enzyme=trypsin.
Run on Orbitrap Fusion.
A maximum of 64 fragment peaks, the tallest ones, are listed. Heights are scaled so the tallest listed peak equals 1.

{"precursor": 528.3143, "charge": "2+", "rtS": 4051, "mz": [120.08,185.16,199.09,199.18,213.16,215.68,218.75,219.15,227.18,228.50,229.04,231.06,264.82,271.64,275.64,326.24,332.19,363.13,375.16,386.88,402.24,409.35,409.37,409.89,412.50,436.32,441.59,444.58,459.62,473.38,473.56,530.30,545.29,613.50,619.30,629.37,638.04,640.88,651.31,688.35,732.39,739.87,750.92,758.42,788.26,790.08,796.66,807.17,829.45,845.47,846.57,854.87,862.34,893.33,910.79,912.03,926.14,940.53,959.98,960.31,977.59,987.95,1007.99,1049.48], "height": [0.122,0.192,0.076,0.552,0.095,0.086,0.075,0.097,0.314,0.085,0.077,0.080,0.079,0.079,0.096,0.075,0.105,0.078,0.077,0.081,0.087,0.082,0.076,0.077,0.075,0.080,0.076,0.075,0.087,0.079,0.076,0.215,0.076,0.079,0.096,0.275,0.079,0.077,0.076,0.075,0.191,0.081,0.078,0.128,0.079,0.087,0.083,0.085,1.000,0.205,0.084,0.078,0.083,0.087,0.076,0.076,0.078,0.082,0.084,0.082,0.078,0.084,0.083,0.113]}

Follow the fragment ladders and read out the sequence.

With m/z 528.3143 and charge 2+, the precursor has a neutral mass of 1054.614 Da.

y ladder as read from the C-terminus, with water plus a proton (19.018) as the base:
y 402.24: +383.22 = a gap, not read here
y 530.30: +128.06 = Q
y 629.37: +99.07 = V
y 758.42: +129.05 = E
y 829.45: +71.03 = A
Remaining mass between the last y ion and MH+: 226.17 = possibly L/I + L/I

That gives <226.17>AEVQ<383.22>; these steps do not settle the rest.

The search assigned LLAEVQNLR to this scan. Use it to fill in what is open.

- LL: calculated 226.168, observed 226.17
- NLR: calculated 383.228, observed 383.22
The peptide's calculated mass is 1054.613 Da.

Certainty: near certain, 99%
Ion assignments: 199.18 is a2; 227.18 is b2; 402.24 is y3; 530.30 is y4; 629.37 is y5; 758.42 is y6; 829.45 is y7